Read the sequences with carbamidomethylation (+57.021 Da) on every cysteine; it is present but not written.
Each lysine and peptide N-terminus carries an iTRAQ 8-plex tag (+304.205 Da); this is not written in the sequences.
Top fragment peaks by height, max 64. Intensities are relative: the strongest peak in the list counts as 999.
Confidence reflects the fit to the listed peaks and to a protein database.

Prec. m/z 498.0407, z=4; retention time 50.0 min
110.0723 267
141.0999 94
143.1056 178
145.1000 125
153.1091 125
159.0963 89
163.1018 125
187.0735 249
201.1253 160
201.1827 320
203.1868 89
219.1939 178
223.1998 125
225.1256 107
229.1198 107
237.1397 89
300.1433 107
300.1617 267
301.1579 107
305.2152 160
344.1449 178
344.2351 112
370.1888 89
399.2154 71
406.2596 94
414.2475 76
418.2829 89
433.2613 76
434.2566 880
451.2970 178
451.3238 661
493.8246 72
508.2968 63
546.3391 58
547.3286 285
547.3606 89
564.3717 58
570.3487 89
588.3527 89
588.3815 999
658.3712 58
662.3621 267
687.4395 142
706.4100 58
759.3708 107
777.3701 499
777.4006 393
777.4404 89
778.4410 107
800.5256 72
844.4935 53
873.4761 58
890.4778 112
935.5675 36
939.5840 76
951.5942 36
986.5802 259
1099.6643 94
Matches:
- EIDDLIGELVHK	secure, 99%
Precursor error: -3.3 ppm
Bonds covered: 10 of 11
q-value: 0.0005
Source protein: bis(5'-adenosyl)-triphosphatase (ENPP4, A0ABI7XPS6)
Organism: Felis catus
Fragment matches:
m/z 588.3815: y2
m/z 434.2566: b1
m/z 451.3238: y1
m/z 777.4006: b4
m/z 547.3286: b2
m/z 662.3621: b3
m/z 110.0723: imm H
m/z 986.5802: y6
m/z 344.1449: internal-IDD
m/z 687.4395: y3
m/z 890.4778: b5
m/z 759.3708: b4-H2O
m/z 778.4410: y11++
m/z 406.2596: a1
m/z 1099.6643: y7
m/z 800.5256: y4

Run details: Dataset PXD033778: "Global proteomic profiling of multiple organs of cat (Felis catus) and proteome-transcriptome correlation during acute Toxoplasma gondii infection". Derived from Felis catus. Conditions of this sample: time: 7 days post-infection. The protease used was trypsin. Instrument used: TripleTOF 5600.